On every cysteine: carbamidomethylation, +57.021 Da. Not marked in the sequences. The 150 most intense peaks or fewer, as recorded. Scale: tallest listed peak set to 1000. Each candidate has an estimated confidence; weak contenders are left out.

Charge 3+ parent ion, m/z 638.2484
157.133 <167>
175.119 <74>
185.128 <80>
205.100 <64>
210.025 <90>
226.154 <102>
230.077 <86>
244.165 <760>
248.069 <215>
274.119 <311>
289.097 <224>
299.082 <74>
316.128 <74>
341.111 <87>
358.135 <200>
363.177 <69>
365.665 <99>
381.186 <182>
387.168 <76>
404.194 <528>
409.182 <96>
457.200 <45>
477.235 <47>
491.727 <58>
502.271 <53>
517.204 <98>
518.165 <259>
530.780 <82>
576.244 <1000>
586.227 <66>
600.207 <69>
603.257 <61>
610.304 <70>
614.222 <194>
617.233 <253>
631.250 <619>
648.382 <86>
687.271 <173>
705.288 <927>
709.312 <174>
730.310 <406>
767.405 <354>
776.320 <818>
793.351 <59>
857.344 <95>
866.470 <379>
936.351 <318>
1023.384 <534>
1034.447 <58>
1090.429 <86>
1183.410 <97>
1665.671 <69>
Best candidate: ICQDNVCSCAEGDCPK
Assignment confidence: high
Other contenders: n/a
Precursor error: +0.7 ppm; Matched intensity: 71%; Backbone bonds with an ion: 11 of 15; Protein: Complement C4-B (LOC106581002, A0A1S3NRS7); Residues: 1553-1568; Neutral mass: 1911.723 Da; Order taken from the database: I1-C2, Q3-D4, G12-D13, P15-K16
Ions assigned:
226.154 y2-H2O
230.077 int(DN)
244.165 y2
248.069 int(CS)
274.119 b2
289.097 int(CQ)
358.135 int(QDN)
387.168 y3-NH3
404.194 y3
457.200 int(QDNV)
517.204 b4
518.165 int(CQDN)
576.244 y5
614.222 b5-NH3
631.250 b5
687.271 y6-H2O
705.288 y6
730.310 b6
776.320 y7
936.351 y8
1023.384 y9
1183.410 y10

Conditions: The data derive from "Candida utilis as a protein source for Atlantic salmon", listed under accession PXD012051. Sample organism: Salmo salar. Recorded for this sample: material: blood plasma. Enzyme: trypsin. MS used: Q Exactive.